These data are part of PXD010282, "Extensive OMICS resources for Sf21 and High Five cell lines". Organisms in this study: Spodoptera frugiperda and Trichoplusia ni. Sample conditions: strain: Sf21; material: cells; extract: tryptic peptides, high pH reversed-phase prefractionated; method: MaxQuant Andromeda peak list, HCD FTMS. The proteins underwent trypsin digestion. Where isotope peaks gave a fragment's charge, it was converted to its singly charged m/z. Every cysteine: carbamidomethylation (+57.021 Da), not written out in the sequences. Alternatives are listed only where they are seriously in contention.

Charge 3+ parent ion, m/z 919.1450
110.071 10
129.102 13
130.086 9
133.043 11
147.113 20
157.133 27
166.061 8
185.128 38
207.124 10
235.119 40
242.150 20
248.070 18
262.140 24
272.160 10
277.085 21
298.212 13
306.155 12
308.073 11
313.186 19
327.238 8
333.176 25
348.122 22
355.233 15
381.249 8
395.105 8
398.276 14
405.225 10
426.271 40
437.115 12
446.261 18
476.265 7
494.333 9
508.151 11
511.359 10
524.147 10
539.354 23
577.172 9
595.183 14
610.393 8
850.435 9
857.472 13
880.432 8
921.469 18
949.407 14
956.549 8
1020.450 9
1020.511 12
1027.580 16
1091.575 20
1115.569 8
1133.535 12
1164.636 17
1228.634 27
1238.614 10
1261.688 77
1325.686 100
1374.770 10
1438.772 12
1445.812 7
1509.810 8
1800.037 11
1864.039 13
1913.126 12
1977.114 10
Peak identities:
147.11  y1
262.14  y2
333.18  y3
446.26  y4
850.44  y8
921.47  y9
1091.58  y11
1228.63  y12
1325.69  y13
1438.77  y14
1509.81  y15
1864.04  y19
1977.11  y20
185.13  b2
272.16  b3
949.41  b9
1020.45  b10
1133.54  b11
129.10  y1-H2O
130.09  y1-NH3
857.47  y9-CH4SO
1027.58  y11-CH4SO
1164.64  y12-CH4SO
1261.69  y13-CH4SO
1374.77  y14-CH4SO
1445.81  y15-CH4SO
1800.04  y19-CH4SO
1913.13  y20-CH4SO
157.13  a2
207.12  int PH-CO
235.12  int PH
242.15  int ALG
248.07  int SC
277.09  int M[+15.9949]E
298.21  int ALL
306.16  int PHA
308.07  int CM[+15.9949]
313.19  int ALGA
348.12  int M[+15.9949]EA
355.23  int LGAL
395.11  int SCM[+15.9949]
405.23  int PHAV
437.12  int CM[+15.9949]E
508.15  int CM[+15.9949]EA
524.15  int SCM[+15.9949]E
110.07  immonium H
133.04  immonium C(cam)
Ranking:
#1 IASCM[+15.9949]EALGALLALPHAVAASM[+15.9949]VLADK	0.99
Modified residues: oxidation on M5 and oxidation on M22
Formula: C119H203N31O37S3
Share of listed intensity explained: 81%